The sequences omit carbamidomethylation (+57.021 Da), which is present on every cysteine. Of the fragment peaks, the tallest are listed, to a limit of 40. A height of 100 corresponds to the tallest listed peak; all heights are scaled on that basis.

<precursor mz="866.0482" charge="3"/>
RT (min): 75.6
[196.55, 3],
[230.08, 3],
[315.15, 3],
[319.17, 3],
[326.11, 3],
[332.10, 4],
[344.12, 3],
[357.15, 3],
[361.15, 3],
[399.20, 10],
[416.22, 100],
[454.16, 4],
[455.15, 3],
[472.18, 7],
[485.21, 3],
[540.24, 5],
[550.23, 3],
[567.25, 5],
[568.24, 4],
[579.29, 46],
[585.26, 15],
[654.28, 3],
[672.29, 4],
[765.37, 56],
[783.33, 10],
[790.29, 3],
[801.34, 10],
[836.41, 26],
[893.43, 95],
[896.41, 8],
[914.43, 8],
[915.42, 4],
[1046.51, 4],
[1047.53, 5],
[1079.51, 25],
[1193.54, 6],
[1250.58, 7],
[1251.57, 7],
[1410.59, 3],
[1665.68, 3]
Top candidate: DGGGGQLSEIGTNCGNWGAWYPGSR
Certainty: 99%
Monoisotopic mass: 2595.1197 Da
Share of listed intensity explained: 92%
Bond coverage: 17 of 24
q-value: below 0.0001
Protein: laccase (SMACR_08663, A0A8S8ZMV0)
Taxon: Sordaria macrospora
Marked peaks: 416.22 = y4+; 893.43 = y8+; 765.37 = y6+; 579.29 = y5+; 836.41 = y7+; 1079.51 = y9+; 585.26 = b7+; 399.20 = y4-NH3+; 783.33 = b9-H2O+; 801.34 = b9+; 896.41 = b10-H2O+; 914.43 = b10+; 472.18 = b6+; 1250.58 = y11+; 1193.54 = y10+; 567.25 = b7-H2O+; 454.16 = b6-H2O+; 568.24 = b7-NH3+; 672.29 = b8+; 332.10 = int. NCG; 1410.59 = y12+; 1665.68 = y15-NH3+; 319.17 = y3+; 315.15 = int. WGA; 230.08 = b3+; 344.12 = b5+; 654.28 = b8-H2O+; 326.11 = b5-H2O+; 455.15 = b6-NH3+

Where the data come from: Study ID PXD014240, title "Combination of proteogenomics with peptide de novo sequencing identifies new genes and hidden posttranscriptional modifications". This sample is of Sordaria macrospora origin. Recorded for this sample: strain: R19027 (wild type); genotype: wild type; genome: PRJNA391581; material: mycelium; time: 7 days; medium: BMM liquid medium; method: trypsin digestion, pH 8. Protein digestion was performed with trypsin.